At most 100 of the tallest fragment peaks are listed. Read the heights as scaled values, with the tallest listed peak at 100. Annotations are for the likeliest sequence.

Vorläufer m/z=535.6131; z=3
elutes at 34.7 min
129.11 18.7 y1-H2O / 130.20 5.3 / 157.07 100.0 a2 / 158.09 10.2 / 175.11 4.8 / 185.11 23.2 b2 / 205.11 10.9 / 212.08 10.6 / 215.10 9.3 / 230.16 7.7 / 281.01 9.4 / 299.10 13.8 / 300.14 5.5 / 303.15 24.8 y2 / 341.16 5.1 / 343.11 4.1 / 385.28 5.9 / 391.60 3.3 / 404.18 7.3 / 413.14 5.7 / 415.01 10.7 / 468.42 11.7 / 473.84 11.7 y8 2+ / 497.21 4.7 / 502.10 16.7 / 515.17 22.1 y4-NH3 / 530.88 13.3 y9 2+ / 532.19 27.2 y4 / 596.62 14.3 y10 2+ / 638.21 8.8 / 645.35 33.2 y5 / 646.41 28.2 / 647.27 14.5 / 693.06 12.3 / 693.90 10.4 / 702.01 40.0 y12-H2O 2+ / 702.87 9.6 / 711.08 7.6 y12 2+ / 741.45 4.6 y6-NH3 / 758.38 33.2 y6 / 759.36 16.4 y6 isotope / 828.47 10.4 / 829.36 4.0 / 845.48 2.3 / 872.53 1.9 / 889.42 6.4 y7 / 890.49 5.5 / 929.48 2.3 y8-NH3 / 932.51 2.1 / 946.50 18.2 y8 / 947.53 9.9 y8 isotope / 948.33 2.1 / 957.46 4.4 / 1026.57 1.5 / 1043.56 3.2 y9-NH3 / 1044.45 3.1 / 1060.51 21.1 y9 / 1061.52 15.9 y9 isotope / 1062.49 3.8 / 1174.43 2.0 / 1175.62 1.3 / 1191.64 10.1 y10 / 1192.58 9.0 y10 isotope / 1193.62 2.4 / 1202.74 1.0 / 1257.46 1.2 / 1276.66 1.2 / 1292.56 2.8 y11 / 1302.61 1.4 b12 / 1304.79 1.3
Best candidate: AIQTMNGMLLNDRK
Certainty: near certain
Calculated monoisotopic mass: 1603.8174 Da
Backbone bonds with an ion: 10 of 13
Order not shown by the fragments: A1-I2, N11-D12, R13-K14

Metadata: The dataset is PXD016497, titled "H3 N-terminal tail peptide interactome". Taxonomy: Xenopus laevis. Experimental condition: material: egg extract; extract: biotinylated H3.3 N-terminal tail peptide pull-down, streptavidin beads. Protease for the digest: trypsin. The spectra come from Orbitrap Fusion, and fragmentation was by HCD. Low-resolution MS/MS; allow 0.5 m/z on fragment masses.